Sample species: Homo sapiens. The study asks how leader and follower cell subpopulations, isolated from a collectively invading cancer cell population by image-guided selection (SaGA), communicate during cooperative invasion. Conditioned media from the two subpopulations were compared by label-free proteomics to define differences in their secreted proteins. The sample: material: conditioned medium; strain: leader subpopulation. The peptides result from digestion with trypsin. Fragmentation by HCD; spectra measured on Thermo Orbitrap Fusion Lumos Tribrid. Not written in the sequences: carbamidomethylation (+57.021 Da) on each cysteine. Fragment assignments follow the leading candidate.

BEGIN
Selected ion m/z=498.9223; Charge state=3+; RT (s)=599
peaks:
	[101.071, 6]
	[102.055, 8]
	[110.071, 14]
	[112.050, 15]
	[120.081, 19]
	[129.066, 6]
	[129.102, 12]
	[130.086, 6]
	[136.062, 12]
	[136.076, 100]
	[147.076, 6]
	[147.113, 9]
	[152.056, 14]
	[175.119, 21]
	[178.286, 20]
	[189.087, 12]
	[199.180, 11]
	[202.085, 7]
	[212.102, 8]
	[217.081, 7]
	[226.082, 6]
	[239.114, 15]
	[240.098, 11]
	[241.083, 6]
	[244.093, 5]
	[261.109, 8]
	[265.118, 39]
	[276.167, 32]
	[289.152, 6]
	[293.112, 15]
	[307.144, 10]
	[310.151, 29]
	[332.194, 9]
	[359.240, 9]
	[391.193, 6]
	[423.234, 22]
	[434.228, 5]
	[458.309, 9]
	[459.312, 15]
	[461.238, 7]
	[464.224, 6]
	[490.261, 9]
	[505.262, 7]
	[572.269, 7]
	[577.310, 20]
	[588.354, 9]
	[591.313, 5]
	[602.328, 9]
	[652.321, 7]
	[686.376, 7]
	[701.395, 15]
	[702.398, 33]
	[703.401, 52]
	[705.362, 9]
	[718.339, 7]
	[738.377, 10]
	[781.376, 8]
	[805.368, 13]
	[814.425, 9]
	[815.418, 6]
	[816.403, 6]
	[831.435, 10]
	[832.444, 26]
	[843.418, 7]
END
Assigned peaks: b3 at 310.151, b4 at 423.234, b6 at 577.310, b2 at 239.114, Imm-H at 110.071, y7 at 805.368, y1-H2O at 129.102, y1 at 147.113, y3 at 332.194, Imm-E at 102.055, y4 at 461.238, y6 at 718.339, y5-NH3 at 572.269, Imm-Q at 101.071, y1-NH3 at 130.086
Putative peptide: THALPGLSEQEGQK
Est. probability: 99%
Also possible: none
Monoisotopic mass: 1493.7474 Da; Precursor error: -1.6 ppm; Share of listed intensity explained: 21%; Source protein: Glypican-1 (GPC1, P35052); Order taken from the database: T1-H2, P5-G6, E9-Q10, G12-Q13